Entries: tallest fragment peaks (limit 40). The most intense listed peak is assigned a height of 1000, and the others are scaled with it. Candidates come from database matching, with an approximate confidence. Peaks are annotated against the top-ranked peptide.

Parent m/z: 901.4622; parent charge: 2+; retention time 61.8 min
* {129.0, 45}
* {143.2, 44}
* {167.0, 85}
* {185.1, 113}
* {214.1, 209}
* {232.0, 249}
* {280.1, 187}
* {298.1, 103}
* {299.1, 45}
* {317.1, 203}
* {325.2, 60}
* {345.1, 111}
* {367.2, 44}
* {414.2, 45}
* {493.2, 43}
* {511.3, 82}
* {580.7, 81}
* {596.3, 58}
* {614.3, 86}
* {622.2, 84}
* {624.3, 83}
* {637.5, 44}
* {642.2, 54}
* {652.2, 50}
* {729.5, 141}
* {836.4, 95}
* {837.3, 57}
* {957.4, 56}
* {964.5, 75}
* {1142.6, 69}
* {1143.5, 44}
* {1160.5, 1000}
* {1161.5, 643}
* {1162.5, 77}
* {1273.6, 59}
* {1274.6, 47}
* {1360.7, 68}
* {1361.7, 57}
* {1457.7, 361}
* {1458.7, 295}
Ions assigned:
  622.2 y6
  836.4 y8 +TI
  964.5 y9 +Q
  1160.5 y11 +PV
  580.7 y11++
  1273.6 y12 +I
  637.5 y12++
  1360.7 y13 +S
  1457.7 y14 +P
  729.5 y14++
  232.0 b3 +SSG
  345.1 b4 +L
  642.2 b7 +PSI
  129.0 y1-H2O
  1142.6 y11-H2O
  214.1 b3-H2O
  511.3 b6-H2O
  624.3 b7-H2O
  317.1 a4
  414.2 a5
  614.3 a7
  837.3 y8 iso1
  1161.5 y11 iso1
  1274.6 y12 iso1
  1361.7 y13 iso1
  1458.7 y14 iso1
Peptide call: SSGLPSIPVQTISSEDGK - 90%
Mods: none; Chemical formula: C76H128N20O30; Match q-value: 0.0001; Taxon: Xenopus laevis; Observed mass: 1800.910 Da; Residues whose order the peaks leave open: S1-G3, P8-V9, T11-I12, S13-K18

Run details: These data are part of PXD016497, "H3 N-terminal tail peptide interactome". Species of origin: Xenopus laevis. The sample: material: egg extract; extract: biotinylated H3.3 N-terminal tail peptide pull-down, streptavidin beads. Proteins were proteolysed with trypsin. Instrument: Orbitrap Fusion; fragmentation: HCD. Fragment m/z values are accurate only to about 0.5.